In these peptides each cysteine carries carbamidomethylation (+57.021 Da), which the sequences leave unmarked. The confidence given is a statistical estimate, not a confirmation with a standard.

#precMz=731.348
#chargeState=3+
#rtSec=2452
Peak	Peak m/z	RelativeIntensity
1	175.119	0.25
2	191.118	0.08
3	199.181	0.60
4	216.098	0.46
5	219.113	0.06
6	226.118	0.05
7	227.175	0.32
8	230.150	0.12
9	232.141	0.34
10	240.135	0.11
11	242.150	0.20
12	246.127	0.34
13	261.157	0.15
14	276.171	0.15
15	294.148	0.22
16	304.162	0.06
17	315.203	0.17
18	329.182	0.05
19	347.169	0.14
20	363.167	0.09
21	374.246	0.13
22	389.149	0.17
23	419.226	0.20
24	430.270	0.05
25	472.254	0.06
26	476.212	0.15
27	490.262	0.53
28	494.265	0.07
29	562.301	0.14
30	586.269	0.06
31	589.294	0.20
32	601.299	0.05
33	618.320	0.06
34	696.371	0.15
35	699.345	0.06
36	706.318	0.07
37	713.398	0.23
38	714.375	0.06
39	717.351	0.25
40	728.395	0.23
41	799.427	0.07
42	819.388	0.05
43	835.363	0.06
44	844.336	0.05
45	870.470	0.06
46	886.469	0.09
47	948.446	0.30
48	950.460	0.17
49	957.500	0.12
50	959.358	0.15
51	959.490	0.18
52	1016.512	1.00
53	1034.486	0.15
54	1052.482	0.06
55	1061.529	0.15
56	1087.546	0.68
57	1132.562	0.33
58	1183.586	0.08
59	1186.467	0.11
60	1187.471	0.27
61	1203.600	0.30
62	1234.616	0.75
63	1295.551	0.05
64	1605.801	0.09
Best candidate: SQFKAELDDAHNQVDSIM[Oxidation]K (prob. 0.90)
Mods: oxidation on M18; Elemental formula: C92H146N26O34S; Calculated monoisotopic mass: 2191.0215 Da; Share of listed intensity explained: 13%; Cleavages seen: 7 of 18; Observed mass: 2191.022 Da; Order taken from the database: S1-Q2, K4-A5, E6-D9, A10-H11, N12-D15, S16-I17, M18-K19
Fragment annotation:
294.15 y2
494.27 y4
950.46 y8
216.10 b2
363.17 b3
562.30 b5
1034.49 b9
230.15 y2-CH4SO
430.27 y4-CH4SO
819.39 y7-NH3
886.47 y8-CH4SO
Apparently also in the isolation window: KLSSMPSACAVVSAAPSSAAPAK, charge 3, m/z 730.04; its peaks: y3 315.20, y8 728.40, y9 799.43, y10 870.47, y11 957.50

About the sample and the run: Organism: Schistosoma mansoni. Sample details: material: esophageal fragment; time: adult, 45 days after mouse infection. Peptides were produced with trypsin as the protease.